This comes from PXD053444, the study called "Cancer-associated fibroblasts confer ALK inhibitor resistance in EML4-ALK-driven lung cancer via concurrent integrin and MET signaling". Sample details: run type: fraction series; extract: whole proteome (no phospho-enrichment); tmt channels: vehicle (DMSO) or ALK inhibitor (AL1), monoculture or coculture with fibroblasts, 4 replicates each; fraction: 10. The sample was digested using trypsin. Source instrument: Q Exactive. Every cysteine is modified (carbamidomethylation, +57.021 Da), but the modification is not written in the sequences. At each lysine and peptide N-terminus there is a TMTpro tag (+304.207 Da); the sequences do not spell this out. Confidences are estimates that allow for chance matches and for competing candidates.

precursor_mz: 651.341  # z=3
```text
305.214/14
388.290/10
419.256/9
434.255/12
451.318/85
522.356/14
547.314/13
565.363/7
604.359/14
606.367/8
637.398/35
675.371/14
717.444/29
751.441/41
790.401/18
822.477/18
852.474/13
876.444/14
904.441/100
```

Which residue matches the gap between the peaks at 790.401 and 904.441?
The gap comes to 114.040. The residue that fits is asparagine (N), residue mass 114.043.

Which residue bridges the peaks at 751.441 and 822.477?
The gap is 71.036, which matches alanine (A), residue mass 71.037.

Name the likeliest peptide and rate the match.
NQQDNPEANWK
Confidence in the match: secure, 99%

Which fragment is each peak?
whole tag = 305.214 | b1 = 419.256 | y1 = 451.318 | b2 = 547.314 | y2 = 637.398 | b3 = 675.371 | y3 = 751.441 | b4 = 790.401 | y4 = 822.477 | a5 = 876.444 | b5 = 904.441

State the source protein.
DnaJ homolog subfamily C member 13 (DNAJC13, O75165), residues 1952 to 1962.

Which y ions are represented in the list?
y1, y2, y3 and y4.

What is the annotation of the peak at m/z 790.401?
The signal at m/z 790.401 is annotated b4: the first 4 residues (NQQD), charge 1+.